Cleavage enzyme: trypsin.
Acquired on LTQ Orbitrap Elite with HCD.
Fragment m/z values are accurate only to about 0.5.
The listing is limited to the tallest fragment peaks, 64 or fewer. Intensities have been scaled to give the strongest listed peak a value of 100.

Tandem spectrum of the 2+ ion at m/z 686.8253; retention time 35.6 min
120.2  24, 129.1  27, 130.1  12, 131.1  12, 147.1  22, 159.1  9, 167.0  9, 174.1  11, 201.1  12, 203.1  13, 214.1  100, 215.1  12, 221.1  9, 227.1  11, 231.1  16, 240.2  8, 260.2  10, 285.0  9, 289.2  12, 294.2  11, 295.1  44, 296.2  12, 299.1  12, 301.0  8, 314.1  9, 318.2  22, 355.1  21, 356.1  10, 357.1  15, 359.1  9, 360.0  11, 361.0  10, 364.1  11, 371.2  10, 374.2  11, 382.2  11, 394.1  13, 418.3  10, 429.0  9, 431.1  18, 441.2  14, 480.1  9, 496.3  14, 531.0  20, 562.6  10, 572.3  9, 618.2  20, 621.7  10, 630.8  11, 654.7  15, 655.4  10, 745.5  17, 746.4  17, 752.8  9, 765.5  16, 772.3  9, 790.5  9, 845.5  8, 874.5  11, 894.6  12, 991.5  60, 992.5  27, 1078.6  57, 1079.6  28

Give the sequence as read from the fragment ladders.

From precursor m/z 686.8253 and charge 2+, the neutral mass comes to 1371.636 Da.

y-ion series, C-terminus onward, starting at 19.018 (water plus a proton):
y1 147.1: +128.1 = K/Q
y3 289.2: +142.1 = a gap consistent with A + A
y4 418.3: +129.1 = E
y6 618.2: +199.9 = possibly A + E, or C + P, or L/I + S, or T + V (order not shown)
y7 765.5: +147.3 = F
y8 894.6: +129.1 = E
y9 991.5: +96.9 = P
y10 1078.6: +87.1 = S
From the last y ion to the whole peptide (MH+): 294.0 = possibly F + F, or F + M(+15.99), or M + Y, or M(+15.99) + M(+15.99) (order not shown)

Reading the b ions from the N-terminus, with a proton (1.007) as the start:
b2 295.1: +294.1 = possibly F + F, or F + M(+15.99), or M + Y, or M(+15.99) + M(+15.99) (order not shown)
b3 382.2: +87.1 = S

These singly charged ions give only part of the sequence: {294.1}SPEF{199.9}E{142.1}(K/Q).

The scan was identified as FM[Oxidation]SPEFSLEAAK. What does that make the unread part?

FM[Oxidation] weighs 294.104, for the gap of 294.1.
SL weighs 200.116, for the gap of 199.9.
AA weighs 142.074, for the gap of 142.1.
The whole peptide comes to 1371.638 Da, against 1371.636 measured.

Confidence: 99%
Peak labels: 991.5 y9; 1078.6 y10; 295.1 b2; 1079.6 y10 M+1; 129.1 y1-H2O; 992.5 y9 M+1; 147.1 y1; 618.2 y6; 765.5 y7; 496.3 y9 2+; 894.6 y8; 289.2 y3; 382.2 b3; 364.1 b3-H2O; 418.3 y4